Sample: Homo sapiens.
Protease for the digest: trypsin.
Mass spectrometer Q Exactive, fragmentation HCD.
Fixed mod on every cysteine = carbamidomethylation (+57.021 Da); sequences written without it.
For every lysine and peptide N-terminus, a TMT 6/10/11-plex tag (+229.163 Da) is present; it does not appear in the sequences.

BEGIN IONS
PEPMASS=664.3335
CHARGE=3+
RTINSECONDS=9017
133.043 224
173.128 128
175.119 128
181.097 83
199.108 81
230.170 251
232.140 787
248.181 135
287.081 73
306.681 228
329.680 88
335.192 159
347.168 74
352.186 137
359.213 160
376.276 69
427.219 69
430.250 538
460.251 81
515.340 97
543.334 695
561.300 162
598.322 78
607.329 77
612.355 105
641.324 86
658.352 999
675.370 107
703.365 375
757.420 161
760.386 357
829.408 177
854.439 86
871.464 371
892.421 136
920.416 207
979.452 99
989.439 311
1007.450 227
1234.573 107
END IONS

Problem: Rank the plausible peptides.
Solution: EALCGCSINVPTLDGR
Chance of being right: 98%
Next best: none

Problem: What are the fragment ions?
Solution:
133.043  C(cam) immonium
175.119  y1
181.097  int. PT-H2O
199.108  int. PT
230.170  cleaved tag
232.140  y2
329.680  y6++
347.168  y3
359.213  b1
427.219  int. PTLD
430.250  b2
460.251  y4
515.340  a3
543.334  b3
561.300  y5
641.324  y6-NH3
658.352  y6
675.370  a4
703.365  b4
757.420  y7
760.386  b5
854.439  y8-NH3
871.464  y8
892.421  a6
920.416  b6
979.452  a7
989.439  b7-H2O
1007.450  b7
1234.573  b9